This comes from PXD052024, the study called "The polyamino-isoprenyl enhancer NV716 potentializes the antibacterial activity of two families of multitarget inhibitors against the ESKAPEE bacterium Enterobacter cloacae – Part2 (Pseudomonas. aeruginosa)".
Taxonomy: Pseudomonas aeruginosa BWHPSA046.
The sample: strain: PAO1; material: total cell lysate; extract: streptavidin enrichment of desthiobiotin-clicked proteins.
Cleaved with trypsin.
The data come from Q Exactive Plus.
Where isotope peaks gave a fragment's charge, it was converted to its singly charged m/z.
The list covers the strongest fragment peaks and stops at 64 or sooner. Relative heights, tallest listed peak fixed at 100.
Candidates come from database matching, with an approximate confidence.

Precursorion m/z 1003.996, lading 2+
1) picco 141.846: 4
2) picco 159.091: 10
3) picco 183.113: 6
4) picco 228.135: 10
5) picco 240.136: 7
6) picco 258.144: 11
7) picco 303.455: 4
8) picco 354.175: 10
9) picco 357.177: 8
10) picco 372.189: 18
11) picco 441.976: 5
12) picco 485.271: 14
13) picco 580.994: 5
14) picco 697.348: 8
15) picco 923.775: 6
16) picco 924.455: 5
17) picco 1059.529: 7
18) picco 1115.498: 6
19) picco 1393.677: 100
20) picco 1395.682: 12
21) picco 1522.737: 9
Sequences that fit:
1) [Carbamidomethyl]-VTNLEPGLC[Carbamidomethyl]ESEFSLVR: uncertain, 40%
Neutral mass: 2005.977 Da
Fragment assignments:
* 228.135 = int(NL)
* 240.136 = b2-H2O+
* 258.144 = b2+
* 354.175 = b3-H2O+
* 357.177 = int(NLE)
* 372.189 = b3+
* 485.271 = b4+
* 697.348 = y12++
* 1393.677 = y12+
* 1522.737 = y13+